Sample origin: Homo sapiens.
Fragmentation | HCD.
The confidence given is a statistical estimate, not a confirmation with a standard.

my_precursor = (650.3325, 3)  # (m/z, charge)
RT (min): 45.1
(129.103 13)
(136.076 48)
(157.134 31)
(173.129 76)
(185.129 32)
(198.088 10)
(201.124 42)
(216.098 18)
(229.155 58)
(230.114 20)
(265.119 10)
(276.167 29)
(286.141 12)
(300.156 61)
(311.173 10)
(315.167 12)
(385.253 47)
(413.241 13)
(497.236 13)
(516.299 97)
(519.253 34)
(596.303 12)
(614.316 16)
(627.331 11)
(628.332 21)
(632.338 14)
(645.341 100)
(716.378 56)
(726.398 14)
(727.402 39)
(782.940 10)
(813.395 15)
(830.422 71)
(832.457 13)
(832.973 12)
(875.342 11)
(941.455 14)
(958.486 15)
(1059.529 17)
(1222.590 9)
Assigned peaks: imm Y at 136.076, a2 at 157.134, int IS-CO at 173.129, b2 at 185.129, int SQ-H2O at 198.088, int IS at 201.124, int SQ at 216.098, y2 at 229.155, int TQ at 230.114, int YT at 265.119, b3 at 300.156, int SQV at 315.167, y3 at 385.253, b4 at 413.241, y4 at 516.299, y5-H2O at 627.331, b6 at 628.332, y5 at 645.341, y6 at 716.378, b7 at 727.402, y7-NH3 at 813.395, y7 at 830.422, y8-NH3 at 941.455, y8 at 958.486, y9 at 1059.529, y10 at 1222.590
Peptide call: IADISQVYTQNAEMRPL
Probability correct: 99%
Theoretical neutral mass: 1947.9724 Da
Precursor error: +1.7 ppm
Matched intensity: 82%
Source protein: Proteasome subunit alpha type-6 (PSMA6, P60900)
Observed mass: 1947.976 Da